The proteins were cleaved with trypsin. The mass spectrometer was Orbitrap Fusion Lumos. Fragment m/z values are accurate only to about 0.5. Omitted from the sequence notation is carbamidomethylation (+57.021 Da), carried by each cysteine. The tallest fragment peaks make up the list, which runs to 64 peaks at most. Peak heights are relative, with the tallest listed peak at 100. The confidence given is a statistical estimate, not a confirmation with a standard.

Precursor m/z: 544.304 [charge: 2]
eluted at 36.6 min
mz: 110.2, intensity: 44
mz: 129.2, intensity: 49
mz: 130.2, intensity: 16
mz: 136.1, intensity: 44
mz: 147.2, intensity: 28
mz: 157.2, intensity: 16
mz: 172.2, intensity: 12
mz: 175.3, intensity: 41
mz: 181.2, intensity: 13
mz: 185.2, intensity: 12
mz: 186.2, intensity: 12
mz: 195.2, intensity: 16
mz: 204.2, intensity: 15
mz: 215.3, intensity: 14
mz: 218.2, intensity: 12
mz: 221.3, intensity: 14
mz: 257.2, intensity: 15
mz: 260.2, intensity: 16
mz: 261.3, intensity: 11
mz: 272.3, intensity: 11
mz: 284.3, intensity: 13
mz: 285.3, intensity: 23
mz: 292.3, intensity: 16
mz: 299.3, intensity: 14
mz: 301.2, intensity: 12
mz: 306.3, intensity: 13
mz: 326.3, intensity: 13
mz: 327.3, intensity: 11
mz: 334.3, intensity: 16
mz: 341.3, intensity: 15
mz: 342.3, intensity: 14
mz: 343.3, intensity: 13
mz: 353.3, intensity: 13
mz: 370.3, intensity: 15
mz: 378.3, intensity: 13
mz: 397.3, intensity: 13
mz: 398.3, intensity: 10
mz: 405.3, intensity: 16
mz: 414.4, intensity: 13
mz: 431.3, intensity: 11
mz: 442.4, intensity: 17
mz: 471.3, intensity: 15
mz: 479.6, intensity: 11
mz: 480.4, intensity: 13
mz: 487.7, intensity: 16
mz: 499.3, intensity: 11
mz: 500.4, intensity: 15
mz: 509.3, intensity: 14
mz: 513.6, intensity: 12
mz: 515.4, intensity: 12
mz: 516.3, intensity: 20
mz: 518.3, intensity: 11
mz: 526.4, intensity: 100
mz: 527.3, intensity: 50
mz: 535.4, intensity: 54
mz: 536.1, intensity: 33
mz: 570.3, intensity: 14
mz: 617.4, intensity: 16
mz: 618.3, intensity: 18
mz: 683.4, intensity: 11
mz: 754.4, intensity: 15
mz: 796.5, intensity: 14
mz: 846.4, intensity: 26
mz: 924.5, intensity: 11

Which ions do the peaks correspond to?
prec-H2O++	535.4
y1-H2O	129.2
imm(H)	110.2
a1	136.1
y1	147.2
y4	442.4
b4	405.3
b3	334.3
y3	341.3
b5-H2O	500.4
y2	204.2
y8	754.4
b2	221.3
y6	570.3
a3	306.3
y2-H2O	186.2
y5	499.3
y7	683.4
y10	924.5
b5	518.3

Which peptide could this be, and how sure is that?
1) (+26)-HGIAIAGTHGK	highly likely

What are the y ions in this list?
y1, y2, y3, y4, y5, y6, y7, y8 and y10.

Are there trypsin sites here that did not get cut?
No site was missed.

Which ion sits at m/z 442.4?
m/z 442.4: y4, the last 4 residues (THGK), charge 1+.